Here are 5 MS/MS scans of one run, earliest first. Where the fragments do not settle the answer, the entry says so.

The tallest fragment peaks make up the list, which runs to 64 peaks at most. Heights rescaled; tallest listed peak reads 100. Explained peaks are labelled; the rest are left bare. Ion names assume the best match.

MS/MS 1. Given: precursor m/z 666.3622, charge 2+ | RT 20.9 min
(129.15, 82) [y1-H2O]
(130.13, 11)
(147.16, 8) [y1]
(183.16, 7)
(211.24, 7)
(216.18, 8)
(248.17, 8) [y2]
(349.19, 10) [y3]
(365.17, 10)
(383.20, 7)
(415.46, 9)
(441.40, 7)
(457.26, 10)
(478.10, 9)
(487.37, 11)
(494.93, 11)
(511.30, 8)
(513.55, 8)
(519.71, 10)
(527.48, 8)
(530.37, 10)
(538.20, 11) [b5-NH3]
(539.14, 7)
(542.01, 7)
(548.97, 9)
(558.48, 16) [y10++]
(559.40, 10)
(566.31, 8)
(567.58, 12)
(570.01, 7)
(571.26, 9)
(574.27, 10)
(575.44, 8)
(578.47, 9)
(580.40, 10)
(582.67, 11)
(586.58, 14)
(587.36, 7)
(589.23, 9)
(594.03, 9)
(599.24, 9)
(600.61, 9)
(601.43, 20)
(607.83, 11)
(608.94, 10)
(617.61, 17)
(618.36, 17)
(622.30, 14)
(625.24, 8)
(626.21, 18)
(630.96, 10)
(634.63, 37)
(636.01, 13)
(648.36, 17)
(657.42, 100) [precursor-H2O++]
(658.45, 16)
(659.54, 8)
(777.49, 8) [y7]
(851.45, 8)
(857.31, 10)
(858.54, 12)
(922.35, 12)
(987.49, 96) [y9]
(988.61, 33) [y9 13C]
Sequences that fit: {"ESKPLTAQQTTK": "80%"}

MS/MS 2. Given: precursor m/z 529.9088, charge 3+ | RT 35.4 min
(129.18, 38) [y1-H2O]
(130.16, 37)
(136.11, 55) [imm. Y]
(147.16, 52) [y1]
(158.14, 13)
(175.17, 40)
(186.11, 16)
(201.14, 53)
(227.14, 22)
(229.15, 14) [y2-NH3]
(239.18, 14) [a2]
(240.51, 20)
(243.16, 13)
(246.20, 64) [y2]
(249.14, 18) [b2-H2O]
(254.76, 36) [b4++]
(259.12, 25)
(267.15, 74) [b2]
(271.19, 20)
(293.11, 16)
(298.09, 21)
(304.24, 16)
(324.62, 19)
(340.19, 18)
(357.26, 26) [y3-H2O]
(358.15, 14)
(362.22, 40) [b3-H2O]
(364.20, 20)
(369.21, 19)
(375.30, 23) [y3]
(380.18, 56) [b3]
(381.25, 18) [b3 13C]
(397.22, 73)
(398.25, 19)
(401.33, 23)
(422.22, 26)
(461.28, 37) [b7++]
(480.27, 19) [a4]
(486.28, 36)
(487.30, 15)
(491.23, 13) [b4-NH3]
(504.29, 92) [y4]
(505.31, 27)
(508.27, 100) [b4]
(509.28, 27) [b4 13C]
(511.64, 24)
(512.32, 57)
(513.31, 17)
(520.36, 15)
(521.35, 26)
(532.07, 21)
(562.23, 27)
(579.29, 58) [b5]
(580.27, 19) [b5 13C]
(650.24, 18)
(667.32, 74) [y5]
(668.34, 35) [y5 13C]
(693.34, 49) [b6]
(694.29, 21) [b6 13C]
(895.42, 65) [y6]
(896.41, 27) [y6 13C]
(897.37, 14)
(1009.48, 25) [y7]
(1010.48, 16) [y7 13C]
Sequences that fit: {"HELQANC[Nethylmaleimide]YEEVK": "99%"}

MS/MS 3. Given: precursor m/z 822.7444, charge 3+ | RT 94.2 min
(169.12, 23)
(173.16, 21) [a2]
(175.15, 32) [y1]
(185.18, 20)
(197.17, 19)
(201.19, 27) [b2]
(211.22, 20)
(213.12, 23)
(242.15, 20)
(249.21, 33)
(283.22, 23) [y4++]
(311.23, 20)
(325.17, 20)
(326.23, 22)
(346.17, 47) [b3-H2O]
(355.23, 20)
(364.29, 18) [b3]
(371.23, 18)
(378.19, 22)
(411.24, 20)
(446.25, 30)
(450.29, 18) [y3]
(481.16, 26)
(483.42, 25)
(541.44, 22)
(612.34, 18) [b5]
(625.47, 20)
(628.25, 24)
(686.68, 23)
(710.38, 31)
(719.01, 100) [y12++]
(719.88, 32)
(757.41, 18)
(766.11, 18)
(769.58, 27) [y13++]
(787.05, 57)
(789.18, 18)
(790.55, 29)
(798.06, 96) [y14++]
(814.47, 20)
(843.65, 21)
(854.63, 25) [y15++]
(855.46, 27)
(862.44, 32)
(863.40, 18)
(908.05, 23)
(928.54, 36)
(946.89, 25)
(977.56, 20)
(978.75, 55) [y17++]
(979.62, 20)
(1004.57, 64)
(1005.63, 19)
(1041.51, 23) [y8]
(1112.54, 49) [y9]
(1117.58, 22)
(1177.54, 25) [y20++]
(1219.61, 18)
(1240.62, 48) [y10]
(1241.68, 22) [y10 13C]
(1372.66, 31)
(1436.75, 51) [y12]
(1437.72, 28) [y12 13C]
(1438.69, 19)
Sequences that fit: {"ISYFTFIGTPVQATNM[Oxidation]NDFKR": "99%"}

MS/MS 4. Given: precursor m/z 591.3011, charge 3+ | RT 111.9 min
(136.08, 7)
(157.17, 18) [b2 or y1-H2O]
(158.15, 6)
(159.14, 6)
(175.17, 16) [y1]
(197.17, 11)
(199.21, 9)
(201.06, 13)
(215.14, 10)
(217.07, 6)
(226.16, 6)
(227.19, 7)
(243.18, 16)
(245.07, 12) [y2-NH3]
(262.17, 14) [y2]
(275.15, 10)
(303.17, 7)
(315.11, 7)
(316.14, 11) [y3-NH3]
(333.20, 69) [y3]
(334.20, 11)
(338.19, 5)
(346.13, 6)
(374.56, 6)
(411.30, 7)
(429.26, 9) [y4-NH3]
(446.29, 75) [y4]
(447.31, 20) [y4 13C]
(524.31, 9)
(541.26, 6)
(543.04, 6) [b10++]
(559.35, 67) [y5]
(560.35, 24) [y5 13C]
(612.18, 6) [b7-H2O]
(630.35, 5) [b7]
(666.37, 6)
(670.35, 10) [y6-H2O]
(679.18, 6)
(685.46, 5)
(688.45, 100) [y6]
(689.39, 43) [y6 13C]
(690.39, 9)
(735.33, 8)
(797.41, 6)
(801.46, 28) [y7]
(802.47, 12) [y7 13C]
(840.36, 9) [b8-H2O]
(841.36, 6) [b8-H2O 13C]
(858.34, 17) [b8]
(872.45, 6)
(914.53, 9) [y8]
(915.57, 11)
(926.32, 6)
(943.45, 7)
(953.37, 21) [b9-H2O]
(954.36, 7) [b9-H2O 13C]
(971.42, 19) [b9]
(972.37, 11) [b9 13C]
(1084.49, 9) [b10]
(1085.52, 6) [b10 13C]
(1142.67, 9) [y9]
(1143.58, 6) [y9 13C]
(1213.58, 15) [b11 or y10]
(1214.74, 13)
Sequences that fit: {"GVGTDEAC[Nethylmaleimide]LIEILASR": "99%"}

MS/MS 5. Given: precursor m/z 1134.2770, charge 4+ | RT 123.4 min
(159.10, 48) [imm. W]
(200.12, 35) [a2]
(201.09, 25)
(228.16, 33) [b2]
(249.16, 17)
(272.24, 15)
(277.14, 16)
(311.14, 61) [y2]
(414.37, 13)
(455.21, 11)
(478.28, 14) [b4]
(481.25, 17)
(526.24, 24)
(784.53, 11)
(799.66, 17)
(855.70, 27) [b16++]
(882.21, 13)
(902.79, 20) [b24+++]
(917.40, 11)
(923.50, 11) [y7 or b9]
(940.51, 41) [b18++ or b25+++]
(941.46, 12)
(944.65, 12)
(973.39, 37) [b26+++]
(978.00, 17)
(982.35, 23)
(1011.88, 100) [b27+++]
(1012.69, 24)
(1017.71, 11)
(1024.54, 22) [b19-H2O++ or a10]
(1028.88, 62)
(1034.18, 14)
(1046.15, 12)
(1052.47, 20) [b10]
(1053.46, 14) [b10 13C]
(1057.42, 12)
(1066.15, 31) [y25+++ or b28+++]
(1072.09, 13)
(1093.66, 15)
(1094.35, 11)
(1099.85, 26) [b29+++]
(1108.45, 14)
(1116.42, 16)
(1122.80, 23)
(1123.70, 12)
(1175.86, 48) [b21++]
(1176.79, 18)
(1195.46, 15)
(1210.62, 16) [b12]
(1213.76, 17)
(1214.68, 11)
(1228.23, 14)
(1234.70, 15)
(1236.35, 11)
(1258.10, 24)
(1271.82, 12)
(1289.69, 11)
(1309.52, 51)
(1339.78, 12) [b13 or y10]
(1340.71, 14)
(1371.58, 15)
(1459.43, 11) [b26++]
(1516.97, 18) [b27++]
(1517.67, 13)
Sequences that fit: {"NIIHGSDSVESAEKEIGLWFHPEELVDYTSC[Nethylmaleimide]AQNWIYE": "90%"}

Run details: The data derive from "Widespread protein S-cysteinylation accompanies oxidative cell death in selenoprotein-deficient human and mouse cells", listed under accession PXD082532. Organisms in this study: Homo sapiens and Mus musculus. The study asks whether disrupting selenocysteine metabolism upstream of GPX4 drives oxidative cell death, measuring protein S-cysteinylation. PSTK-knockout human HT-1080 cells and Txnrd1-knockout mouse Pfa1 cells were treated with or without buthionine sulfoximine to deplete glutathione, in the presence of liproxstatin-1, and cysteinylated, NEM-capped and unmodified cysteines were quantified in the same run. Sample details: extract: in-gel tryptic digest. Peptides were generated by digestion with trypsin. Peptides were fragmented with HCD and the spectra were recorded on Orbitrap Fusion Lumos. Low-resolution MS/MS; allow 0.5 m/z on fragment masses.